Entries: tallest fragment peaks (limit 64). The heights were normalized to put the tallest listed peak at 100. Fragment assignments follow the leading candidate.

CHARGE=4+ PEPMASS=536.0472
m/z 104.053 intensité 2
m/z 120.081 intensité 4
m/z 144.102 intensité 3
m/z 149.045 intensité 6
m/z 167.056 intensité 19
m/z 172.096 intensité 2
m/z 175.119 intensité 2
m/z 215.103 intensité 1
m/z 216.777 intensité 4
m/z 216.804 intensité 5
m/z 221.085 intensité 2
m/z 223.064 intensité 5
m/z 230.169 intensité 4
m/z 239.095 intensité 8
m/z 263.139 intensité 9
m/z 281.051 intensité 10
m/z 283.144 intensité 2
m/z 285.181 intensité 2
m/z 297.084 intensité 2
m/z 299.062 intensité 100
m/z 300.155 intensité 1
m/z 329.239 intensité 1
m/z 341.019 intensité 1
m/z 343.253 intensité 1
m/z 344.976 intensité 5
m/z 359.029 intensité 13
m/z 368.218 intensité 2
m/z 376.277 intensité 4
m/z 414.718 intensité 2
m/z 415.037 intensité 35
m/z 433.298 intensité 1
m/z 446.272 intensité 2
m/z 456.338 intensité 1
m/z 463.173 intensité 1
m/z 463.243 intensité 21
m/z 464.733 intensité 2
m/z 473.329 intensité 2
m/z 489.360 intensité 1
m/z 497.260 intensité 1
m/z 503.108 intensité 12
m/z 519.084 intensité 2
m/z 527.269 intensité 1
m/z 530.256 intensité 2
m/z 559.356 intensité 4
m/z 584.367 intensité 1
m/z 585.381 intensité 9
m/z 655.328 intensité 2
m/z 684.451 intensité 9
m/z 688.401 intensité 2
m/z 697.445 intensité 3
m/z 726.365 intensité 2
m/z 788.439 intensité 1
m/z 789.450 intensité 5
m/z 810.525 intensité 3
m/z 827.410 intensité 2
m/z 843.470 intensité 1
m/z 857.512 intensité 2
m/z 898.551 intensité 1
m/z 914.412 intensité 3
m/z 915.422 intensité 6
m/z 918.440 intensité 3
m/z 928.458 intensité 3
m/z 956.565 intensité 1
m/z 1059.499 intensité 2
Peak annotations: imm M 104.053, y1 175.119, whole tag 230.169, b1 343.253, b2 456.338, y8^2+ 464.733, y4 527.269, y9^2+ 530.256, b3 585.381, y5 655.328, b4 684.451, y6 726.365, y7 827.410, b6 898.551, y8 928.458, y9 1059.499
Proposed sequence: [TMT6plex]-IIEVVDAIMTTAQSHQR 0.90
Chemical formula: C89[13C]4H158N25[15N]O29S | Explained intensity: 12% | Neutral mass: 2140.160 Da | Stretches of unproven order: V5-D6, A7-I8, S14-Q16

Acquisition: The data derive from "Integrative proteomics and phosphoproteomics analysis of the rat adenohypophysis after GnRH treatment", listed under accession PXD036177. Source organism: Rattus norvegicus. Sample conditions: material: adenohypophysis; multiplexed conditions: negative control and GnRH (gonadorelin) treated. Proteolytic enzyme: trypsin. Recorded with HCD fragmentation (instrument: Q Exactive HF).